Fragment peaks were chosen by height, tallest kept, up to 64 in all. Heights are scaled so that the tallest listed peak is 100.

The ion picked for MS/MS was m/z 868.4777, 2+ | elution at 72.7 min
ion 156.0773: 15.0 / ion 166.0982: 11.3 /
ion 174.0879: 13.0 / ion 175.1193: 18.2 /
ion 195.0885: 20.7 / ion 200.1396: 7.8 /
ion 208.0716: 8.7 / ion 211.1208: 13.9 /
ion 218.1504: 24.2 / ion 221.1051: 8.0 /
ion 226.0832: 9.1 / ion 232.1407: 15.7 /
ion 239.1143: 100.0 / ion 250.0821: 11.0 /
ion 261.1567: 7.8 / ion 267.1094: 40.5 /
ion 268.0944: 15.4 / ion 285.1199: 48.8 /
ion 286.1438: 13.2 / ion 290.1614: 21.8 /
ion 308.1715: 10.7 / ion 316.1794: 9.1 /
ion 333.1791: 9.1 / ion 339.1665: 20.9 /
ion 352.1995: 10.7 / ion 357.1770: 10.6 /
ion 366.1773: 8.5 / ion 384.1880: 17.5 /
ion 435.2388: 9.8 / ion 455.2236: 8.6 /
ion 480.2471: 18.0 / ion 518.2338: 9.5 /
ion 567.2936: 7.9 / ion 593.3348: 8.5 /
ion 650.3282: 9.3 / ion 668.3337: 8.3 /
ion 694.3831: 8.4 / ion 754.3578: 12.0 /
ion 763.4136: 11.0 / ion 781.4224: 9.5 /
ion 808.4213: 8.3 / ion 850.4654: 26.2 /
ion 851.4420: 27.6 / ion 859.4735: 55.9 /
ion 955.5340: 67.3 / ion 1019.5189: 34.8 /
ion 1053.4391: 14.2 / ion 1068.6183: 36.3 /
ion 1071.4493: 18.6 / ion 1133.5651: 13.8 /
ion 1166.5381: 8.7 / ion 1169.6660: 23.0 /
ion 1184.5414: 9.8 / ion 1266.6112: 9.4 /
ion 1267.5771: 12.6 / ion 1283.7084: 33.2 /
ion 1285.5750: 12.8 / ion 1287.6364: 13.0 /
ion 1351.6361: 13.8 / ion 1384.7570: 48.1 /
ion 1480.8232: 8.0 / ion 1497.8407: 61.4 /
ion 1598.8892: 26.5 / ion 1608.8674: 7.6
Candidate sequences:
1. HTLTNTLSPINAANLR (confident)
Modifications: none
Precursor mass error: +1.8 ppm
Bonds covered: 8 of 15
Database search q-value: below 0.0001
Taxon: Bombyx mori
Precursor neutral mass: 1734.941 Da
Residues the ladder does not order: S8-L15
Peak identities:
175.1193  y1 +R
955.5340  y9
1068.6183  y10 +L
1169.6660  y11 +T
1283.7084  y12 +N
1384.7570  y13 +T
1497.8407  y14 +L
1598.8892  y15 +T
239.1143  b2 +HT
352.1995  b3 +L
567.2936  b5 +TN
668.3337  b6 +T
781.4224  b7 +L
1480.8232  y14-NH3
221.1051  b2-H2O
435.2388  b4-H2O
650.3282  b6-H2O
763.4136  b7-H2O
211.1208  a2
859.4735  precursor-H2O++

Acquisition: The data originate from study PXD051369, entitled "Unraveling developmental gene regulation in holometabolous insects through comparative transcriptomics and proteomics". Sampled organism(s): Bombyx mori. Proteins were subjected to digestion with trypsin. Tandem mass spectra were obtained on Orbitrap Exploris 480 by means of HCD fragmentation.